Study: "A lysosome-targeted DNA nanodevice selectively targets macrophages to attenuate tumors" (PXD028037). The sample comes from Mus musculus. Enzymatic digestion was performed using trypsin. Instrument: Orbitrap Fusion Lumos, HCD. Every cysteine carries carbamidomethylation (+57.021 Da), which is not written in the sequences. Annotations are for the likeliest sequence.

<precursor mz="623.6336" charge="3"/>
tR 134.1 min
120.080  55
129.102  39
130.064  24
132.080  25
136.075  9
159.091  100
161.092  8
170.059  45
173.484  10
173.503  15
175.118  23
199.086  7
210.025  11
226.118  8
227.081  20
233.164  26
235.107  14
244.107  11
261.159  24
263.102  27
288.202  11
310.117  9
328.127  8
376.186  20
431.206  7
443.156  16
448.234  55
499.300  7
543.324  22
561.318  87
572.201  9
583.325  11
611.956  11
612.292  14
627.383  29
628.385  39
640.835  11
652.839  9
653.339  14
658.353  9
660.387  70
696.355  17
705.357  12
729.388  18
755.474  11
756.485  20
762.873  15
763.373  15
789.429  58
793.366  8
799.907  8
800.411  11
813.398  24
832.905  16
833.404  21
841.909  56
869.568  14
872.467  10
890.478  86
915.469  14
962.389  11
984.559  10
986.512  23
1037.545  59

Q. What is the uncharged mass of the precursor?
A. That works out to 1867.879 Da: (m/z − 1.00728) × 3.

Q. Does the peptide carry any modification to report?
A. No modification to report.

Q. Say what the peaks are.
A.
imm(F)	120.080
imm(W)	159.091
y1	175.118
b2	244.107
y2	288.202
y3-NH3	431.206
y3	448.234
y4	561.318
y9++	583.325
y10++	640.835
y5	660.387
y11-H2O++	696.355
y11++	705.357
y12++	762.873
y12++ iso1	763.373
y6	789.429
y13++	813.398
y14-H2O++	832.905
y14-H2O++ iso1	833.404
y14++	841.909
y7-H2O	872.467
y7	890.478
b8-NH3	962.389
y8	1037.545

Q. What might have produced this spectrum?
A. WGTDEDKFTEVLCLR
Estimated probability: 99%

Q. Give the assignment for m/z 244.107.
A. m/z 244.107 represents b2, namely the first 2 residues (WG), charge 1+.

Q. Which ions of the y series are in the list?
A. y1, y2, y3, y4, y5, y6, y7, y8, y9, y10, y11, y12, y13 and y14.